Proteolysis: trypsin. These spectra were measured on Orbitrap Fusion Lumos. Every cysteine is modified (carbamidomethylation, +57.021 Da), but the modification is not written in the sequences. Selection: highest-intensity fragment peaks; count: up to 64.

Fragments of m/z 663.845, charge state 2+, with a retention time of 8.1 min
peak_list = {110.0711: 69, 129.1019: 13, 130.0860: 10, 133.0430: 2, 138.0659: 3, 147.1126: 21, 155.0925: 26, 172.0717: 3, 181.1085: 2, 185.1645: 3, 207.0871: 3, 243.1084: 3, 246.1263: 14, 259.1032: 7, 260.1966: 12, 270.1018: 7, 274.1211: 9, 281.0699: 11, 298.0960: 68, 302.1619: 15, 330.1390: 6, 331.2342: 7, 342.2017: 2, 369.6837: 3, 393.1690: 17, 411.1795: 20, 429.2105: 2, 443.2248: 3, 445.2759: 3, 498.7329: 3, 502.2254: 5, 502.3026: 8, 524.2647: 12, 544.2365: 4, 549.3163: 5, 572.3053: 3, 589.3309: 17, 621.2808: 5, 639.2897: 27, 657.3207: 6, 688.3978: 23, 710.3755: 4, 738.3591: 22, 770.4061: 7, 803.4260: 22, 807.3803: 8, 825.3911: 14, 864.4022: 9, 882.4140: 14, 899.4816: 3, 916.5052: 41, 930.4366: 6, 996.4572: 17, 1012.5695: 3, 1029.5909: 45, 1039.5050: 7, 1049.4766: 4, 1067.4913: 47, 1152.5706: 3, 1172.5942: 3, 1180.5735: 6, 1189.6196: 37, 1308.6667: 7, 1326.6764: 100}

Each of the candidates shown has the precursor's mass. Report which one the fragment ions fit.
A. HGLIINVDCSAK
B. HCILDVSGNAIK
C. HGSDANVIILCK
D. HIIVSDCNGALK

B (HCILDVSGNAIK).

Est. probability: 0.99
Fragment assignments:
| m/z | ion |
|---|---|
| 147.11 | y1 |
| 260.20 | y2 |
| 331.23 | y3 |
| 445.28 | y4 |
| 502.30 | y5 |
| 589.33 | y6 |
| 688.40 | y7 |
| 803.43 | y8 |
| 916.51 | y9 |
| 1029.59 | y10 |
| 1189.62 | y11 |
| 298.10 | b2 |
| 411.18 | b3 |
| 524.26 | b4 |
| 639.29 | b5 |
| 738.36 | b6 |
| 369.68 | b6(2+) |
| 825.39 | b7 |
| 882.41 | b8 |
| 996.46 | b9 |
| 498.73 | b9(2+) |
| 1067.49 | b10 |
| 1180.57 | b11 |
| 129.10 | y1-18 |
| 130.09 | y1-17 |
| 572.31 | y6-17 |
| 899.48 | y9-17 |
| 1012.57 | y10-17 |
| 1172.59 | y11-17 |
| 393.17 | b3-18 |
| 621.28 | b5-18 |
| 807.38 | b7-18 |
| 864.40 | b8-18 |
| 1049.48 | b10-18 |
| 270.10 | a2 |
| 1326.68 | precursor |
| 172.07 | internal GN |
| 243.11 | internal GNA |
| 246.13 | internal CI-28 |
| 259.10 | internal SGN |
| 274.12 | internal CI |
| 330.14 | internal SGNA |
| 342.20 | internal ILD |
| 110.07 | imm(H) |
| 133.04 | imm(C(cam)) |